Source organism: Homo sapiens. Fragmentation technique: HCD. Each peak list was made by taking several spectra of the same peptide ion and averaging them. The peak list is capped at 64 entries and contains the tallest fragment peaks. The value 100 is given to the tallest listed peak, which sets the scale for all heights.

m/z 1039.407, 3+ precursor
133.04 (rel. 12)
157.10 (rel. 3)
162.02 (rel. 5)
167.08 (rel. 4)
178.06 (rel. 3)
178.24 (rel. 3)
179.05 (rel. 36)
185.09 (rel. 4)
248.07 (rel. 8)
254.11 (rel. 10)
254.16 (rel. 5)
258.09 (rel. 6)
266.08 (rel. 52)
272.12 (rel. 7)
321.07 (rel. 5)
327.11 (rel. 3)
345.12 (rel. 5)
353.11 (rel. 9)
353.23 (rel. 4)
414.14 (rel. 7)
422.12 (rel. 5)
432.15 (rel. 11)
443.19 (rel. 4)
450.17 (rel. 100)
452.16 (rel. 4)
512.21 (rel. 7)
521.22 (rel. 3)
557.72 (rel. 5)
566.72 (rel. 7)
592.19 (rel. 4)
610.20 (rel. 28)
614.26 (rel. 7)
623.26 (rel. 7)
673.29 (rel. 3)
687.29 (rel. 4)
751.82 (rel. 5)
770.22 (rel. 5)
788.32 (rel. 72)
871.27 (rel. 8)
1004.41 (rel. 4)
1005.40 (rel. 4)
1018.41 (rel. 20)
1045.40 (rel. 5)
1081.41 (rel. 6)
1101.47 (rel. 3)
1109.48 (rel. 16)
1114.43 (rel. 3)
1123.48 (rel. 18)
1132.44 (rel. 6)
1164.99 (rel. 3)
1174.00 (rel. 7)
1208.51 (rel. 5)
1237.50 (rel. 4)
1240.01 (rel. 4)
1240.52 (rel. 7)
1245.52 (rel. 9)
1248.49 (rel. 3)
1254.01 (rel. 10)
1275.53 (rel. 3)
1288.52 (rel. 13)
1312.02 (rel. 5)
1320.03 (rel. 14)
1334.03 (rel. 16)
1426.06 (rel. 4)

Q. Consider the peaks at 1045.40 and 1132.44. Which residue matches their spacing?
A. Observed difference: 87.04. Matching residue: serine (S). Residue mass: 87.03.

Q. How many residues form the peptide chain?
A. Peptide length = 25 residues.

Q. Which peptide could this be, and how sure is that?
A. {"RPVC[+57.0215]C[+57.0215]DPC[+57.0215]SLQEGC[+57.0215]C[+57.0215]RPITC[+57.0215]C[+57.0215]PSSC[+57.0215]": 0.99}

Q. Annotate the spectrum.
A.
m/z 133.04: immonium C(cam)
m/z 157.10: internal-PS-CO
m/z 167.08: internal-PS-H2O
m/z 179.05: y1
m/z 185.09: internal-PS
m/z 248.07: y2-H2O
m/z 254.11: internal-PSS-H2O
m/z 254.16: b2
m/z 258.09: internal-PC[+57.0215]
m/z 266.08: y2
m/z 272.12: internal-PSS
m/z 321.07: internal-C[+57.0215]C[+57.0215]
m/z 327.11: internal-PC[+57.0215]S-H2O
m/z 345.12: internal-PC[+57.0215]S
m/z 353.11: y3
m/z 353.23: b3
m/z 422.12: internal-TC[+57.0215]C[+57.0215]
m/z 432.15: y4-H2O
m/z 443.19: b7^2
m/z 450.17: y4
m/z 557.72: b9-H2O^2
m/z 566.72: b9^2
m/z 592.19: y5-H2O
m/z 610.20: y5
m/z 614.26: b10-H2O^2
m/z 623.26: b10^2
m/z 673.29: b5
m/z 687.29: b11^2
m/z 751.82: b12^2
m/z 770.22: y6
m/z 788.32: b6
m/z 871.27: y7
m/z 1018.41: b16^2
m/z 1045.40: b8
m/z 1081.41: y9
m/z 1114.43: b9-H2O
m/z 1123.48: b18^2
m/z 1132.44: b9
m/z 1174.00: b19^2
m/z 1237.50: y10
m/z 1245.52: b10
m/z 1254.01: b20^2
m/z 1334.03: b21^2
m/z 1426.06: b23^2

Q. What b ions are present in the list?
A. b2, b3, b5, b6, b7, b8, b9, b10, b11, b12, b16, b18, b19, b20, b21 and b23.

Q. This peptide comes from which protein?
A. Keratin-associated protein 2-1 (KRTAP2-1, Q9BYU5), residues 60 to 84 (shared; other genes: 3).

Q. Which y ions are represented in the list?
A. y1, y2, y3, y4, y5, y6, y7, y9 and y10.